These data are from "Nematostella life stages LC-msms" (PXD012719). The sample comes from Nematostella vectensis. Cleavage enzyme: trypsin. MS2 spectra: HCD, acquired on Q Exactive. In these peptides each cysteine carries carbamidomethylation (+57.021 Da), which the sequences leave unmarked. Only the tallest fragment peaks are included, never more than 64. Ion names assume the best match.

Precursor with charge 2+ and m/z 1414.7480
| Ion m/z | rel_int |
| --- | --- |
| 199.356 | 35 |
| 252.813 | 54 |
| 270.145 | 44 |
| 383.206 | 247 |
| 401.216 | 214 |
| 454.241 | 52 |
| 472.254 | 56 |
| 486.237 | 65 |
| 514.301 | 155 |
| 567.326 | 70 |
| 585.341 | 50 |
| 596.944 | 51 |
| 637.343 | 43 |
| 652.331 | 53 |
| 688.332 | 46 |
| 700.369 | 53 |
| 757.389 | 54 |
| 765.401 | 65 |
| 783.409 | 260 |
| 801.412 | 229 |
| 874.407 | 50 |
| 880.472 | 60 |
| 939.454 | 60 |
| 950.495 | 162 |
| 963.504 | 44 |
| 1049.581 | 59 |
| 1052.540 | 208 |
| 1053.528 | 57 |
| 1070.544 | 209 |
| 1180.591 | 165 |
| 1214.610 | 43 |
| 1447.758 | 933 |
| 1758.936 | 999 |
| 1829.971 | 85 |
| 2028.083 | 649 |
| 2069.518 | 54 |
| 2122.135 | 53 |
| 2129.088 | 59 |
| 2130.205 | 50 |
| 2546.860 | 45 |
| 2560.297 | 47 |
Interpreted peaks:
| m/z | ion |
|---|---|
| 950.495 | y_8 |
| 1049.581 | y_9 |
| 1180.591 | y_10 |
| 1447.758 | y_13 |
| 1758.936 | y_16 |
| 1829.971 | y_17 |
| 2028.083 | y_19 |
| 401.216 | b_3 |
| 514.301 | b_4 |
| 585.341 | b_5 |
| 700.369 | b_6 |
| 801.412 | b_7 |
| 1070.544 | b_10 |
| 383.206 | b_3-H2O |
| 567.326 | b_5-H2O |
| 783.409 | b_7-H2O |
| 880.472 | b_8-H2O |
| 1052.540 | b_10-H2O |
| 2122.135 | b_20-H2O |
| 270.145 | internal-PTA |
| 472.254 | internal-TWLA |
| 486.237 | internal-WLAD |
Putative IDs:
#1 LTWLADTPTAPTIPAVMVNFDNLISK	0.90
Modified residues: none
Chemical formula: C130H206N30O38S
Monoisotopic mass: 2827.4830 Da
From protein: tRNA synthetases class I (E and Q) anti-codon binding domain-containing protein (NEMVEDRAFT_v1g75104, A7T704)
Residues: 2-27
Taxon: Nematostella vectensis
Observed mass: 2827.481 Da